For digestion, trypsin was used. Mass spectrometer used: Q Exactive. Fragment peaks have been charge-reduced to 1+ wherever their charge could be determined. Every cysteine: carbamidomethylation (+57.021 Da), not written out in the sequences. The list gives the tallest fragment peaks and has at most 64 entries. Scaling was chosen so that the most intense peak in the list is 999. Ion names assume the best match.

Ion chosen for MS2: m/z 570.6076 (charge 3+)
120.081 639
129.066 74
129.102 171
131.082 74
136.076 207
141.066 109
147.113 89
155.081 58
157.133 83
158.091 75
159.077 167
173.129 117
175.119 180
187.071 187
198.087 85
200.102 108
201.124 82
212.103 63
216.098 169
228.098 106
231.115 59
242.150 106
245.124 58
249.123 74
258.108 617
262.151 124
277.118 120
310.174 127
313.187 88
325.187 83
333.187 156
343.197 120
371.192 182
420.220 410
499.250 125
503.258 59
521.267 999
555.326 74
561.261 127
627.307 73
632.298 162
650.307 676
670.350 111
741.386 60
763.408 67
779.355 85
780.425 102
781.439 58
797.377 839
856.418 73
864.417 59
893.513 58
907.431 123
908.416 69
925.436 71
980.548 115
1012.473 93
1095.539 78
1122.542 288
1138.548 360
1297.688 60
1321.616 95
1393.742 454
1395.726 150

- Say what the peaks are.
  120.081 is Imm-F; 129.066 is internal AG; 158.091 is y(1)-17; 159.077 is a(2); 175.119 is y(1); 187.071 is b(2); 198.087 is internal SQ-18; 200.102 is internal QA; 216.098 is internal SQ; 242.150 is internal LQ; 245.124 is y(2)-17; 249.123 is internal FE-28; 258.108 is b(3); 262.151 is y(2); 277.118 is internal FE; 313.187 is internal ALQ; 333.187 is y(3); 343.197 is a(4); 371.192 is b(4); 420.220 is y(4); 499.250 is b(5); 503.258 is y(5)-18; 521.267 is y(5); 627.307 is b(7); 632.298 is y(6)-18; 650.307 is y(6); 797.377 is y(7); 907.431 is y(8)-18; 908.416 is y(8)-17; 925.436 is y(8); 1012.473 is y(9); 1321.616 is y(13)-18

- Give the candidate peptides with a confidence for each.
  ADALQAGASQFETSASR, 0.99

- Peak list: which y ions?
  y1, y2, y3, y4, y5, y6, y7, y8 and y9.

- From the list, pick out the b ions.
  b2, b3, b4, b5 and b7.

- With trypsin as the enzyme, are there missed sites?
  There are none.

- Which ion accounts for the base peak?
  The signal at m/z 521.267 corresponds to y(5), namely the last 5 residues (TSASR), charge 1+.